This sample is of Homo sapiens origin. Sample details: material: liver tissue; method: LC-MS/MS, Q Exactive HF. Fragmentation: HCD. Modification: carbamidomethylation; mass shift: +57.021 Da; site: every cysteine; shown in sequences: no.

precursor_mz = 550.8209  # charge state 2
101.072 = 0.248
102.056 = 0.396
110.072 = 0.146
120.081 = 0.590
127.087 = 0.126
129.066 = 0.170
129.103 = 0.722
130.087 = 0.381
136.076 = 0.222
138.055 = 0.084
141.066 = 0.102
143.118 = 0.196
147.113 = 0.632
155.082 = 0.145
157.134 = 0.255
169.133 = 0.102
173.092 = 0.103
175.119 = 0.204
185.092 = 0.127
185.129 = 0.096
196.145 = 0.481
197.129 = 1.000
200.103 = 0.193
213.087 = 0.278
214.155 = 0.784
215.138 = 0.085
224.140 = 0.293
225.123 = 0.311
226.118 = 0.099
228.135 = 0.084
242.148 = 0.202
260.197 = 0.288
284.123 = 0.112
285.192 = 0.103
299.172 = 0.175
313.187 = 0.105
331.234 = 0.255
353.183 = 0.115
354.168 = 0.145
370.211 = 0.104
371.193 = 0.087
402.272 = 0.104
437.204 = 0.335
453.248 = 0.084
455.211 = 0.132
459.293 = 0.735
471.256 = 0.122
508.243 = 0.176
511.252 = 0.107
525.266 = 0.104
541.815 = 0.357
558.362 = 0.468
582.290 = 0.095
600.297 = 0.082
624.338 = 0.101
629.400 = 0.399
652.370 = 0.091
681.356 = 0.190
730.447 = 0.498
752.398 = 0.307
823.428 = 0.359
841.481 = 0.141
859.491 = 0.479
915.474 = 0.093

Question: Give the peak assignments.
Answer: 214.155 -> a2, 459.293 -> y5, 129.103 -> y1-18, 147.113 -> y1, 730.447 -> y8, 859.491 -> y9, 558.362 -> y6, 629.400 -> y7, 102.056 -> imm E, 130.087 -> y1-17, 823.428 -> b9-18, 541.815 -> parent-18^2, 225.123 -> b2-17, 752.398 -> b8-18, 224.140 -> b2-18, 260.197 -> y2, 157.134 -> internal AI-28, 331.234 -> y3, 101.072 -> a1, 242.148 -> b2, 200.103 -> internal GAA, 681.356 -> b7-18, 299.172 -> internal AVGA, 129.066 -> internal GA, 354.168 -> b3-17, 155.082 -> internal TA-18, 841.481 -> y9-18, 455.211 -> b4-17, 353.183 -> b3-18, 313.187 -> internal GAAI, 525.266 -> b5-18, 402.272 -> y4, 173.092 -> internal TA, 624.338 -> b6-18, 185.129 -> internal AI, 371.193 -> b3, 228.135 -> internal AVG

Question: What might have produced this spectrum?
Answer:
1. QLETAVGAAIK (0.99)

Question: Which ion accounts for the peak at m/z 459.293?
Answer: Assignment for m/z 459.293: y5, i.e. the last 5 residues (GAAIK), charge 1+.

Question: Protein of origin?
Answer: UTP--glucose-1-phosphate uridylyltransferase (UGP2, Q16851), residues 367 to 377.